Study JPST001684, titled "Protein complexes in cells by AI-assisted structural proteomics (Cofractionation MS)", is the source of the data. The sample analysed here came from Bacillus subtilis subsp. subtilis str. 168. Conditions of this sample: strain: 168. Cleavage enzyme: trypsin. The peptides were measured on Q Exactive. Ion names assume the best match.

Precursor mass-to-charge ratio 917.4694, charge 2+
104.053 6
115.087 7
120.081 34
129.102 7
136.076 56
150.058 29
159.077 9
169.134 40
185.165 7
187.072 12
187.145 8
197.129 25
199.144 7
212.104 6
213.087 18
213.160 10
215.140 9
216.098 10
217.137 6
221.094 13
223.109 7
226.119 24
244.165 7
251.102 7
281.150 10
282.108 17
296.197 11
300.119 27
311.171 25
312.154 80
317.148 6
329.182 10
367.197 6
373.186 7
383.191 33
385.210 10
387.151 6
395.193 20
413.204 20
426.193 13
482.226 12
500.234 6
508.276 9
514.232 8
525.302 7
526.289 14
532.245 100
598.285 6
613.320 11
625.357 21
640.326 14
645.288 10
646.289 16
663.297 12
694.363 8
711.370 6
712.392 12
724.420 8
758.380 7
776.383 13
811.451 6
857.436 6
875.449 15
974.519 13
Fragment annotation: [(150.06, "y1"), (221.09, "y2"), (532.25, "y5"), (646.29, "y6"), (251.10, "b2"), (663.30, "b6"), (776.38, "b7"), (875.45, "b8"), (974.52, "b9"), (514.23, "y5-H2O"), (645.29, "b6-H2O"), (758.38, "b7-H2O"), (857.44, "b8-H2O"), (223.11, "a2"), (282.11, "SPD-H2O internal"), (300.12, "SPD internal"), (311.17, "NPV internal"), (312.15, "PVD internal"), (329.18, "LTN internal"), (383.19, "PVDA internal"), (387.15, "SPDS internal"), (413.20, "PDSI internal"), (526.29, "PDSII internal"), (625.36, "PDSIIV internal"), (104.05, "immonium M"), (136.08, "immonium Y")]
Plausible peptides:
- YSPDSIIVVLTNPVDAM	0.99
Elemental formula: C82H132N18O27S; Calculated monoisotopic mass: 1832.9230 Da; Cleavages seen: 9 of 16; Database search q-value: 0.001; Organism: Bacillus subtilis; Precursor neutral mass: 1832.924 Da; Order not shown by the fragments: Y1-S2, P3-I6, L10-T11, P13-D15